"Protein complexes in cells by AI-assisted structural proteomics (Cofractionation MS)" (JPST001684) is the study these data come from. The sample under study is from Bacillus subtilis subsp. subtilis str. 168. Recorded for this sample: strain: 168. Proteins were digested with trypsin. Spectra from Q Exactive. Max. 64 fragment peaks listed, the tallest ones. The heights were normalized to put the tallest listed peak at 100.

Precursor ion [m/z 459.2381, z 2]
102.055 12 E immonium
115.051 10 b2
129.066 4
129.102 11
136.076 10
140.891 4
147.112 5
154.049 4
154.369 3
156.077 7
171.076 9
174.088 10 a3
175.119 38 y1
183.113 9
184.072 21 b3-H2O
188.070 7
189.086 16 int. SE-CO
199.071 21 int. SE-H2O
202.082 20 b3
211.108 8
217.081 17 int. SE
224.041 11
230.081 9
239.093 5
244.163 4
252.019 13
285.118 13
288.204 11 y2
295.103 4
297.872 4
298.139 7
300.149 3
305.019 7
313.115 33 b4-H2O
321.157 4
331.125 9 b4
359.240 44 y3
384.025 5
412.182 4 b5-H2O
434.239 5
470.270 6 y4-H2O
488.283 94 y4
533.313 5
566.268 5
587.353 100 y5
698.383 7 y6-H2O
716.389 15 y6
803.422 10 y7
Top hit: GGSEVEALR 99%
Elemental formula: C37H64N12O15; Calculated mass: 916.4614 Da; Matched intensity: 73%; Backbone bonds with an ion: 7 of 8; Protein match: Small ribosomal subunit protein uS3 (rpsC, P21465); Position in protein: 79-87; Taxon: Bacillus subtilis; Observed mass: 916.462 Da; Order taken from the database: none